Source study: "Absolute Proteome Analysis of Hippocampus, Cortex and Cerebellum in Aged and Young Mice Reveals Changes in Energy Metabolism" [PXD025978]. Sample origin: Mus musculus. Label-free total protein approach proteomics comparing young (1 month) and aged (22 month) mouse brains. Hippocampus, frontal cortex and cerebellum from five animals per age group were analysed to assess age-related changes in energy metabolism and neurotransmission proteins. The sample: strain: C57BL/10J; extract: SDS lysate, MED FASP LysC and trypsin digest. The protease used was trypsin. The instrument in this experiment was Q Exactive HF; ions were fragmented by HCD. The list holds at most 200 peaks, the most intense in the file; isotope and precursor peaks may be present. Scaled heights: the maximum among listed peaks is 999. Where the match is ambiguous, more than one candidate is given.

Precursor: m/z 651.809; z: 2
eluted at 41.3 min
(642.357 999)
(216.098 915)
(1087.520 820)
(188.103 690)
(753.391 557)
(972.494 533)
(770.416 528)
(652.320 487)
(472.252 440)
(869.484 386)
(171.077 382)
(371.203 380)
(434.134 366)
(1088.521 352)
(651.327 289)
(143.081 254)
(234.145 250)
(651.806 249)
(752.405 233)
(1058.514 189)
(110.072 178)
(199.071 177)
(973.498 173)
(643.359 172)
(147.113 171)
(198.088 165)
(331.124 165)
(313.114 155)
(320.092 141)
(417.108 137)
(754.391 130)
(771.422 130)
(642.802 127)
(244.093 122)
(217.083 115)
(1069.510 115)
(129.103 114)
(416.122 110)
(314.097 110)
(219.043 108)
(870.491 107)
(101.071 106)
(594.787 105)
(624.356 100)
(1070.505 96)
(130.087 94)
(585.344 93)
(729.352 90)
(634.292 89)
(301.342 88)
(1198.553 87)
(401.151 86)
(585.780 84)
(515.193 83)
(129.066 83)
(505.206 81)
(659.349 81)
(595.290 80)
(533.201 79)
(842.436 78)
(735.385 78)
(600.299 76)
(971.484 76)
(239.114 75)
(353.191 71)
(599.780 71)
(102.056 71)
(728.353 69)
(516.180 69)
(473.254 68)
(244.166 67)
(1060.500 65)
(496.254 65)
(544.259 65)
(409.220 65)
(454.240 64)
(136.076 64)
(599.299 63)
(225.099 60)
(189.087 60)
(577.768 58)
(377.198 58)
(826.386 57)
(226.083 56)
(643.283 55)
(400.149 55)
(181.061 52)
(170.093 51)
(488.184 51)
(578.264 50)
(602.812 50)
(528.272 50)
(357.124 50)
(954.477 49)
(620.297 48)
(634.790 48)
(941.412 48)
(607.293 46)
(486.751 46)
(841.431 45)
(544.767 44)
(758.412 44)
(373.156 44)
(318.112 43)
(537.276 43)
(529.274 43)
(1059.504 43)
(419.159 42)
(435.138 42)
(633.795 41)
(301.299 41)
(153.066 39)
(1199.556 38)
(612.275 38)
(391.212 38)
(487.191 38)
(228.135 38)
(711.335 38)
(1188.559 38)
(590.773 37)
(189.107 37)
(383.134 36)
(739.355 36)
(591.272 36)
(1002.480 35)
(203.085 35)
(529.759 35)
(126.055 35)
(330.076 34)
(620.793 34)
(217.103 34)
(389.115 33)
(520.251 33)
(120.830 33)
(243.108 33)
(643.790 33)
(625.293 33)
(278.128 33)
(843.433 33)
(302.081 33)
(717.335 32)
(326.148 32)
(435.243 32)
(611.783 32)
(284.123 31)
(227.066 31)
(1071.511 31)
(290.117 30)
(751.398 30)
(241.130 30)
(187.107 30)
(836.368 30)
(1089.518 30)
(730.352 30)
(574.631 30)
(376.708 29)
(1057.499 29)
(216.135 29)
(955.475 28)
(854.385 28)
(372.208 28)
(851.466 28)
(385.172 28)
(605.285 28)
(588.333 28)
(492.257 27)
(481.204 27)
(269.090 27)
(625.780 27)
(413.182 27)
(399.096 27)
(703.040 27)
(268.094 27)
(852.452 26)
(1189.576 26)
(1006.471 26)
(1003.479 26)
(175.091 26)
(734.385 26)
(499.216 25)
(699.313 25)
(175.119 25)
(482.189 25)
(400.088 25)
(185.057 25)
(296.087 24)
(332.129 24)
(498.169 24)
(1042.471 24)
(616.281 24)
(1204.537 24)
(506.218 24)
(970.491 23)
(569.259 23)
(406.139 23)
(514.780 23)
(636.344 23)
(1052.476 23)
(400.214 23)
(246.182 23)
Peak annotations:
  101.071 imm(Q)
  110.072 imm(H)
  129.103 y1-H2O
  130.087 y1-NH3
  147.113 y1
  175.091 int(CV-CO)
  188.103 a2
  189.087 int(TD-CO)
  189.107 a2 isotope
  198.088 b2-H2O
  199.071 b2-NH3
  203.085 int(CV)
  216.098 b2
  216.135 y2-H2O
  217.083 int(TD)
  217.103 b2 isotope
  219.043 int(DC)
  225.099 int(HS)
  228.135 int(VQ)
  234.145 y2
  239.114 int(TH)
  302.081 int(TDC-H2O)
  313.114 b3-H2O
  314.097 b3-NH3
  318.112 int(DCV)
  320.092 int(TDC)
  326.148 int(THS)
  331.124 b3
  332.129 b3 isotope
  353.191 y3-H2O
  371.203 y3
  372.208 y3 isotope
  376.708 y7-H2O 2+
  377.198 y7-NH3 2+
  406.139 a4
  409.220 int(GLTH)
  416.122 b4-H2O
  417.108 b4-NH3
  419.159 int(TDCV)
  434.134 b4
  435.138 b4 isotope
  435.243 y8 2+
  454.240 y4-H2O
  472.252 y4
  473.254 y4 isotope
  486.751 y9 2+
  505.206 a5
  515.193 b5-H2O
  516.180 b5-NH3
  533.201 b5
  544.259 y10 2+
  585.780 y11-H2O 2+
  594.787 y11 2+
  595.290 y11 2+ isotope
  642.357 y6
  642.802 precursor-H2O 2+
  643.359 y6 isotope
  651.806 precursor 2+
  752.405 y7-H2O
  753.391 y7-NH3
  754.391 y7-NH3 isotope
  770.416 y7
  771.422 y7 isotope
  851.466 y8-H2O
  852.452 y8-NH3
  869.484 y8
  870.491 y8 isotope
  954.477 y9-H2O
  955.475 y9-H2O isotope
  972.494 y9
  973.498 y9 isotope
  1069.510 y10-H2O
  1070.505 y10-H2O isotope
  1071.511 y10-H2O 2nd isotope
  1087.520 y10
  1088.521 y10 isotope
  1089.518 y10 2nd isotope
  1188.559 y11
Candidates, best first:
#1 NTDCVQGLTHSK: 99%
Modified residues: none; Bonds covered: 10 of 11; Termini: one end was not made by the enzyme